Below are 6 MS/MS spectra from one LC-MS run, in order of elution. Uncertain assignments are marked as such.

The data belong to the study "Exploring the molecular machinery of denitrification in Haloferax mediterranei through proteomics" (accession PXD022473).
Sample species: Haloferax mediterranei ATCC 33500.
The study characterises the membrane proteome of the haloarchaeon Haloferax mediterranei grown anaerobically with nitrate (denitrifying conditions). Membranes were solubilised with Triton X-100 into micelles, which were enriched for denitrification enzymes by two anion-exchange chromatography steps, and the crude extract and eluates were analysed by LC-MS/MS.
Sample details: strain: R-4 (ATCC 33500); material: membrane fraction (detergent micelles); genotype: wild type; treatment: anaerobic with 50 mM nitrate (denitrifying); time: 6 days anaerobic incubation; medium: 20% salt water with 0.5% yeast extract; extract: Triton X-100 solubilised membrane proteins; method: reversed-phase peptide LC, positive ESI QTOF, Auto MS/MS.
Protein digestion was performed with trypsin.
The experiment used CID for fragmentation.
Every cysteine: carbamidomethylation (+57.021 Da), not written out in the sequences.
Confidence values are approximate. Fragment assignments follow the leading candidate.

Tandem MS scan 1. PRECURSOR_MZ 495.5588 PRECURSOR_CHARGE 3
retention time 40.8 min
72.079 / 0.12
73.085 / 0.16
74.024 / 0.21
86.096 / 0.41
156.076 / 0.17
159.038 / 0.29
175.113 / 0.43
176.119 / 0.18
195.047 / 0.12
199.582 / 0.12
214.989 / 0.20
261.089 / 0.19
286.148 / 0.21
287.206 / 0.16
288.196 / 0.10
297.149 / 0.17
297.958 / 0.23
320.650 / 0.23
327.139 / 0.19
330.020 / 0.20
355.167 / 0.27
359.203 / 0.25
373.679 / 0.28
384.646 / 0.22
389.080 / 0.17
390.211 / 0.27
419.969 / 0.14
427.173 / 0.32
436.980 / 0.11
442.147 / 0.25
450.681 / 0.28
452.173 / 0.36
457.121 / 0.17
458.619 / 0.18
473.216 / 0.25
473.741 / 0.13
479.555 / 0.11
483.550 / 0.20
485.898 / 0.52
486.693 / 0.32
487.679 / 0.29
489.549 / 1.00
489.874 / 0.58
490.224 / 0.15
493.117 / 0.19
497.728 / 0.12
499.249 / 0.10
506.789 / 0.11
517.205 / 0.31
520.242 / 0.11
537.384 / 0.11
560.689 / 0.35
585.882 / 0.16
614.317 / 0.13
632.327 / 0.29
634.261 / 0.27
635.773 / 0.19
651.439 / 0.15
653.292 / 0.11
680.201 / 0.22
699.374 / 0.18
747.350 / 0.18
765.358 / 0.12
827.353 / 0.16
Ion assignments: -
Top hit: unknown

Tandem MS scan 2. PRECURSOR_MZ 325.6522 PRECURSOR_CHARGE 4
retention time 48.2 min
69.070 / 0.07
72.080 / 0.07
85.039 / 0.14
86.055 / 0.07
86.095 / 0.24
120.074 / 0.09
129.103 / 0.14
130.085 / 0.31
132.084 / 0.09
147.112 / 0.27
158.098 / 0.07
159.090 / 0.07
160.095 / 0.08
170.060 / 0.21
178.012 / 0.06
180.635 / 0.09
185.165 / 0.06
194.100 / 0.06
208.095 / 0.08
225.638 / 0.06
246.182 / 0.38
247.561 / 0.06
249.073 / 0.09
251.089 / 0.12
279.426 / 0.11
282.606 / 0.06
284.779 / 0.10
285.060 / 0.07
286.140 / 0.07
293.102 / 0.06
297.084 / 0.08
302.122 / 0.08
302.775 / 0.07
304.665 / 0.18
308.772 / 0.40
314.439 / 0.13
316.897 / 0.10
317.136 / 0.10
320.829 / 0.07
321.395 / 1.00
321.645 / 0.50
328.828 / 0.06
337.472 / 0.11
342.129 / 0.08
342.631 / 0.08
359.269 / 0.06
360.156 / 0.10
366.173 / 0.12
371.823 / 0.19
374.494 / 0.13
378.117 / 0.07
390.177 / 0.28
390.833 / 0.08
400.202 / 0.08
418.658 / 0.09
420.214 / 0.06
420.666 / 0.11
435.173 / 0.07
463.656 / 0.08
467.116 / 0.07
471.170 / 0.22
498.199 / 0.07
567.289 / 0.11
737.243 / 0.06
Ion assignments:
y1 +K 147.112
y2 +V 246.182
y3 +I 359.269
y7²⁺ 400.202
y1-H2O 129.103
y1-NH3 130.085
prec-NH3⁴⁺ 321.395
imm V 72.080
imm L/I 86.095
imm W 159.090
prec-NH3⁴⁺+i 321.645
Top hit: WEQGTSVDIVK and a potassium ion in place of a proton (+37.956 Da), position not fixed by the fragments
Match probability: 40%

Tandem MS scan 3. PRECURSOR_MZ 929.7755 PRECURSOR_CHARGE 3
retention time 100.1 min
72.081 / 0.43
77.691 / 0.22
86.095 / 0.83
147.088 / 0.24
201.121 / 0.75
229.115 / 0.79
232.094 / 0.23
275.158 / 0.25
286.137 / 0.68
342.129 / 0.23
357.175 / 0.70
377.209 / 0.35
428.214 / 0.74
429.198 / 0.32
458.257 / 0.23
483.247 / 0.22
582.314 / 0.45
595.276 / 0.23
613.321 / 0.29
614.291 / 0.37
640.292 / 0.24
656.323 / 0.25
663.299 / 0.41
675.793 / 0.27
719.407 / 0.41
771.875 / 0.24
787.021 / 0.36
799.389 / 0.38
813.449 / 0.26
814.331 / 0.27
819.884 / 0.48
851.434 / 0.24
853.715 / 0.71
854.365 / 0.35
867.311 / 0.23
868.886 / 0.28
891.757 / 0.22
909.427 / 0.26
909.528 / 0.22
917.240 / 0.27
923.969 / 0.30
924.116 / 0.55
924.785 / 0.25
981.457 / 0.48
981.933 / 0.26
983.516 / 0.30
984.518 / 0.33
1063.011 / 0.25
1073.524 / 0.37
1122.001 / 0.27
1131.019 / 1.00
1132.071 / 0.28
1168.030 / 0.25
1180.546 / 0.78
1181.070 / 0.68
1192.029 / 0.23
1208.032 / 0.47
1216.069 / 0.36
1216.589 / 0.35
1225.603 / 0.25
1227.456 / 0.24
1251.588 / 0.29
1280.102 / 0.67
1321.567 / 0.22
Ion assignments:
y3 +TEK 377.209
y5 +HV 613.321
y7 +GE 799.389
y9 +AL 983.516
y11 +QN 1225.603
y17²⁺ 981.457
y19²⁺ +AL 1073.524
y20²⁺ +D 1131.019
y21²⁺ +V 1180.546
y22²⁺ +A 1216.069
y23²⁺ +A 1251.588
y24²⁺ +G 1280.102
b2 +DL 229.115
b3 +G 286.137
b4 +A 357.175
b5 +A 428.214
y4-H2O 458.257
y9-H2O²⁺ 483.247
y20-H2O²⁺ 1122.001
a2 201.121
prec-NH3³⁺ 924.116
imm V 72.081
imm L/I 86.095
y9+i 984.518
Top hit: DLGAAVDALEEDEVIQNALGEHVTEK + a sodium ion in place of a proton (+21.982 Da) (site open)
Match probability: 40%

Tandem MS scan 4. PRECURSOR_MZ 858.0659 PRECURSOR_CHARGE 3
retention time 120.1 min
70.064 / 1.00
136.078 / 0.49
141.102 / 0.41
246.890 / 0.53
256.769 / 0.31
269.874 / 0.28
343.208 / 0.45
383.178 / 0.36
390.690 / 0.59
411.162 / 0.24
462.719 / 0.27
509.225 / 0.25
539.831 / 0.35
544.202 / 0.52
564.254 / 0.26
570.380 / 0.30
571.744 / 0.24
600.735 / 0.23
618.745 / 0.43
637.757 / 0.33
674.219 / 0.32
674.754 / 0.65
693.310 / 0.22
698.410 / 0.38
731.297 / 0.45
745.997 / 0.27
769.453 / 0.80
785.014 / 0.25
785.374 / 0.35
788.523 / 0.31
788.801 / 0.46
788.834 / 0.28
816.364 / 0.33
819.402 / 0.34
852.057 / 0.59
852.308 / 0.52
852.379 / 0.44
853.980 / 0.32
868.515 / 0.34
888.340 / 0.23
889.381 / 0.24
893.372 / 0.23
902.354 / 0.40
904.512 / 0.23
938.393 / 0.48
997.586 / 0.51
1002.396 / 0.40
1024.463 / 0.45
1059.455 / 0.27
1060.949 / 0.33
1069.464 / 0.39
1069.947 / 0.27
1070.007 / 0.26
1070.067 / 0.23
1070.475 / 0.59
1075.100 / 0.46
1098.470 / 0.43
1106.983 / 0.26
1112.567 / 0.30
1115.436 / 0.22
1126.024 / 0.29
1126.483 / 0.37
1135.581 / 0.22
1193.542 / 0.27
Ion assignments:
y3 +PAR 343.208
y6 +ELL 698.410
y7 +A 769.453
y8 +V 868.515
y9 +E 997.586
y18²⁺ 1069.464
y19²⁺ +L 1126.024
b6 693.310
prec-H2O³⁺ 852.057
prec-NH3³⁺ 852.379
imm P 70.064
imm Y 136.078
Top hit: GYTLEELQDMELDEVAELLPAR with a calcium ion in place of two protons (+37.947 Da) (unlocalised)
Match probability: 40%

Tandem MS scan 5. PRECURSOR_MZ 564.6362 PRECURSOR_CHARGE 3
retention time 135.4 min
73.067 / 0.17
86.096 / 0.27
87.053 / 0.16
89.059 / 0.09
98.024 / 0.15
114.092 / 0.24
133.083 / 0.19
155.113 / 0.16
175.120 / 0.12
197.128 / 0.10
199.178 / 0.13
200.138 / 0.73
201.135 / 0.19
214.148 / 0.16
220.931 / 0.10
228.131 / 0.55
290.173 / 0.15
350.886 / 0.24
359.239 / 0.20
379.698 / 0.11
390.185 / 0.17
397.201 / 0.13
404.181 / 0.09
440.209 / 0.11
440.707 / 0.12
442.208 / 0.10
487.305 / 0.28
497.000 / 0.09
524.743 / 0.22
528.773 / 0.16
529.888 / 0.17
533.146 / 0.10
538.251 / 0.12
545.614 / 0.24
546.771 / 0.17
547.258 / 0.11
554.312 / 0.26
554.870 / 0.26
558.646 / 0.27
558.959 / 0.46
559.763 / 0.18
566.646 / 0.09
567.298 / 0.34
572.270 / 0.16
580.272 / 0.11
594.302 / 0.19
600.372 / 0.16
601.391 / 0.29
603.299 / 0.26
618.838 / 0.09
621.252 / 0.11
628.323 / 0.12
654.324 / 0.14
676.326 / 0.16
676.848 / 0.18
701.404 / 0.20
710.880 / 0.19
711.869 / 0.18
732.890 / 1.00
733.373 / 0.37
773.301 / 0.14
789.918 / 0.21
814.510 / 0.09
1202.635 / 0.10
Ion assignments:
y1 +R 175.120
y3 +LA 359.239
y5 +GA 487.305
y6 +L 600.372
y8 +IT 814.510
y12²⁺ 618.838
y14²⁺ +LD 732.890
b2 +NI 228.131
a2 200.138
prec-H2O³⁺ 558.646
prec-NH3³⁺ 558.959
imm L/I 86.096
Top hit: NILDIAEAITLGALAR and a potassium ion in place of a proton (+37.956 Da), position not fixed by the fragments
Match probability: 40%

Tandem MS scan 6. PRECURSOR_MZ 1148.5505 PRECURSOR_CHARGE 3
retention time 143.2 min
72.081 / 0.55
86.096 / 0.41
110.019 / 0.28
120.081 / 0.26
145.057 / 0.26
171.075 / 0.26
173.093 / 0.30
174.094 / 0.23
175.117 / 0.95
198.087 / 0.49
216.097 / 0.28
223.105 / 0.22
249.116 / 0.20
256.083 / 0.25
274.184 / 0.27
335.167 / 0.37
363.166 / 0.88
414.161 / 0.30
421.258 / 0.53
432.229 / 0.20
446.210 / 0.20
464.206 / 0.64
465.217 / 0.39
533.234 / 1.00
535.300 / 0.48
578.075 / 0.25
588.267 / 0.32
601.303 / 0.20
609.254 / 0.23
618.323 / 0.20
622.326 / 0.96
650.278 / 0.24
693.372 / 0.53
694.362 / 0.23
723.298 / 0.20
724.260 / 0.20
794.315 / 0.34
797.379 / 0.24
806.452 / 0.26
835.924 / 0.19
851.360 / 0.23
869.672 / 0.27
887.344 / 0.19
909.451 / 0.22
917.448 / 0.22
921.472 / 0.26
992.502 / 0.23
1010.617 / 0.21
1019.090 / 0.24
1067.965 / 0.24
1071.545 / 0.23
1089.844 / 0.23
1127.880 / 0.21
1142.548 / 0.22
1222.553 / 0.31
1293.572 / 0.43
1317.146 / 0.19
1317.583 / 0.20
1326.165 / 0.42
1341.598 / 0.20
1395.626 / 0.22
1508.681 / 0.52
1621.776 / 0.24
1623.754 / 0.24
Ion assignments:
y1 +R 175.117
y2 +V 274.184
y3 +F 421.258
y4 +N 535.300
y5 +S 622.326
y6 +A 693.372
y7 +L 806.452
y8 +D 921.472
y9 +A 992.502
y11 +DD 1222.553
y14 +NTA 1508.681
y15 +L 1621.776
y17²⁺ +LV 917.448
b2 +(carb)-TA 216.097
b3 +F 363.166
b4 +T 464.206
b7 +SGD 723.298
b8 +A 794.315
b9 +G 851.360
y26-NH3²⁺ 1317.146
b2-H2O 198.087
b4-H2O 446.210
b5-H2O 533.234
a3 335.167
prec-H2O³⁺ 1142.548
internal TA 173.093
imm V 72.081
imm L/I 86.096
imm F 120.081
Top hit: (carb)-TAFTSGDAGSIFNVAGALVLNTADDADLASNFVR
Match probability: 90%